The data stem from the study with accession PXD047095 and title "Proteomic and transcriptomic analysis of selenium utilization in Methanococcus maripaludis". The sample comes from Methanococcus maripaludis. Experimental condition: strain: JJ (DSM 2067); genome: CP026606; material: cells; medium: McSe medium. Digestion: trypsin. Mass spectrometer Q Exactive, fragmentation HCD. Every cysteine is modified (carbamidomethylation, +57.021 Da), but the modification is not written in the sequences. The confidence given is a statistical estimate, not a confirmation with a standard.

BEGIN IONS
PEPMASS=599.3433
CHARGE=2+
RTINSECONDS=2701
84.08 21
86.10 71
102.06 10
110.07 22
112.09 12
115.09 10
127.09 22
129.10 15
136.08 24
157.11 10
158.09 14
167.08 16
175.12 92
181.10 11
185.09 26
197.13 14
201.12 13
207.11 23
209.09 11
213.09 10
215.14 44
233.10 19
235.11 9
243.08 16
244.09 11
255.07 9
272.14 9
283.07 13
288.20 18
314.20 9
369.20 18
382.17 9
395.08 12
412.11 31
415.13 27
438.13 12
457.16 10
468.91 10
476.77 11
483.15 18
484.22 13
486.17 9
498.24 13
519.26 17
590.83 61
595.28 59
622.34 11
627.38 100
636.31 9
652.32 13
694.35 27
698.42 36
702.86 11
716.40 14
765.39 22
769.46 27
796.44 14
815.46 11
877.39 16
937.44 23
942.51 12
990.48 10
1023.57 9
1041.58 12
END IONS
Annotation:
86.10: immonium L/I
112.09: immonium R-NH3
136.08: immonium Y
157.11: y1-H2O
158.09: y1-NH3
175.12: y1
272.14: y2-NH3
590.83: prec-NH3^2
796.44: b6
942.51: y7
1023.57: b8
1041.58: y8
Candidates: {"RVYYTLINR": 0.99}
Chemical formula: C55H88N16O14; Calculated mass: 1196.6666 Da; Precursor error: +4.6 ppm; Matched intensity: 26%; Backbone bonds with an ion: 4 of 8; Protein: 2-phosphoglycerate kinase (pgk2, Q6LXC1); Protein's organism: Methanococcus maripaludis